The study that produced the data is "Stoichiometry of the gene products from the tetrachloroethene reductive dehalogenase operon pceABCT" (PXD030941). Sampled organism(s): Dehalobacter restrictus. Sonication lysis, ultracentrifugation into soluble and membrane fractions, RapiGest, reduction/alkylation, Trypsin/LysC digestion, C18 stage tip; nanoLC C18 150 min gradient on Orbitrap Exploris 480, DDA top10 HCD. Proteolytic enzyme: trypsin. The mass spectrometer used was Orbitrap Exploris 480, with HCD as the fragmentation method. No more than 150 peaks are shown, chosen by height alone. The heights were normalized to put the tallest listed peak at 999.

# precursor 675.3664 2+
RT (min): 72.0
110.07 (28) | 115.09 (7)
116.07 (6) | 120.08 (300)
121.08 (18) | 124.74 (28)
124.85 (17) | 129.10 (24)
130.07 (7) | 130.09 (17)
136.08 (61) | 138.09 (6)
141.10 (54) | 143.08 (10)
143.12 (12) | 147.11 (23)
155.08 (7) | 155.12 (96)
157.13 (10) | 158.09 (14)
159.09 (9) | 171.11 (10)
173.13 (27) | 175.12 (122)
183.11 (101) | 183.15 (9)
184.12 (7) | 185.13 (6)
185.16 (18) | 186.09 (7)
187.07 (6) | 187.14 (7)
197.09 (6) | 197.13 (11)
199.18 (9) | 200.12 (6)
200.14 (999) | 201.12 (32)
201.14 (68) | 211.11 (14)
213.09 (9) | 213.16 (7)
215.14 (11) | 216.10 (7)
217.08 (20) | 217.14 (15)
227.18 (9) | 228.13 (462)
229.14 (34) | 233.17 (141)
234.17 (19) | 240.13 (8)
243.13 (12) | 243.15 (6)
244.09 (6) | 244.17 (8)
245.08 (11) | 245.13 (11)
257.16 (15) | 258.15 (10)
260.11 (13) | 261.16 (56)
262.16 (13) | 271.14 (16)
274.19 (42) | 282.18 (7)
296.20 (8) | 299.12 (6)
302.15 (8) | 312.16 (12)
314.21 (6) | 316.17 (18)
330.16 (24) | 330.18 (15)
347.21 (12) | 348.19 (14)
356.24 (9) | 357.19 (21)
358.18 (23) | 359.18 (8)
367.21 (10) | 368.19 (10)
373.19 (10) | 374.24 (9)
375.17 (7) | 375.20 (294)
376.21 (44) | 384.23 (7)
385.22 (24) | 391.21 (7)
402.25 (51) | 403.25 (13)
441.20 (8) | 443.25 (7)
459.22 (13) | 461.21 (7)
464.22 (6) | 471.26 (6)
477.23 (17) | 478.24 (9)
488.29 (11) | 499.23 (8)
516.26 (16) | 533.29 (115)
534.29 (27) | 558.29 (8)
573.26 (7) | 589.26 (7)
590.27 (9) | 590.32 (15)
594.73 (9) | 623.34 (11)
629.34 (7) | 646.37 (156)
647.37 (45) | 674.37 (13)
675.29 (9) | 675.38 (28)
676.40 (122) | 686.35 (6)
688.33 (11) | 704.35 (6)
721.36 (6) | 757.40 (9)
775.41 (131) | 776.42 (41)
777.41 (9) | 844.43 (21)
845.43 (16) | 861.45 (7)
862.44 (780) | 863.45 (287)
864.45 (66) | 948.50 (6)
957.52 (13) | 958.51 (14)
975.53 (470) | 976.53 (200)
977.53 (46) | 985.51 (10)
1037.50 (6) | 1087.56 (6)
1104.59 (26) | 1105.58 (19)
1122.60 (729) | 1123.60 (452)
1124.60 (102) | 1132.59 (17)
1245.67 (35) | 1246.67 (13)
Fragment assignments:
y1+	175.12
y2+	274.19
y3+	402.25
y4+	533.29
y5+	646.37
y6+	775.41
y7+	862.44
y8+	975.53
y9+	1122.60
b2+	228.13
b3+	375.20
b4+	488.29
y1-NH3+	158.09
y2-NH3+	257.16
y3-NH3+	385.22
y4-NH3+	516.26
y5-NH3+	629.34
y6-H2O+	757.40
y7-H2O+	844.43
y8-H2O+	957.52
y8-NH3+	958.51
y9-H2O+	1104.59
b2-NH3+	211.11
b3-H2O+	357.19
b3-NH3+	358.18
b4-NH3+	471.26
b5-NH3+	558.29
b6-H2O+	686.35
a2+	200.14
a3+	347.21
internal-IS-CO	173.13
internal-IS-H2O	183.11
internal-IS	201.12
internal-EL-CO	215.14
internal-SE	217.08
internal-LM-CO	217.14
internal-IF-CO	233.17
internal-EL	243.13
internal-LM	245.13
internal-MQ	260.11
internal-IF	261.16
internal-FIS-H2O	330.18
internal-FIS	348.19
internal-MQV	359.18
internal-LMQ	373.19
internal-IFI	374.24
internal-ISEL	443.25
internal-SELM	461.21
internal-FISE	477.23
imm. F	120.08
imm. F 13C	121.08
internal-IS-H2O 13C	184.12
a2+ 13C	201.14
b2+ 13C	229.14
internal-IF-CO 13C	234.17
internal-IF 13C	262.16
b3+ 13C	376.21
y3+ 13C	403.25
internal-FISE 13C	478.24
y4+ 13C	534.29
y5+ 13C	647.37
y6+ 13C	776.42
y7+ 13C	863.45
y7+ 13C2	864.45
y8+ 13C	976.53
y8+ 13C2	977.53
y9-H2O+ 13C	1105.58
y9+ 13C	1123.60
y9+ 13C2	1124.60
Putative peptide: NIFISELMQVR
Conf.: 99%
Other candidates: -
Mods: none
Elemental formula: C60H100N16O17S
Theoretical neutral mass: 1348.7173 Da
Precursor mass error: +0.7 ppm
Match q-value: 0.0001
Organism: Dehalobacter restrictus
Order not fixed by the main ion series: N1-I2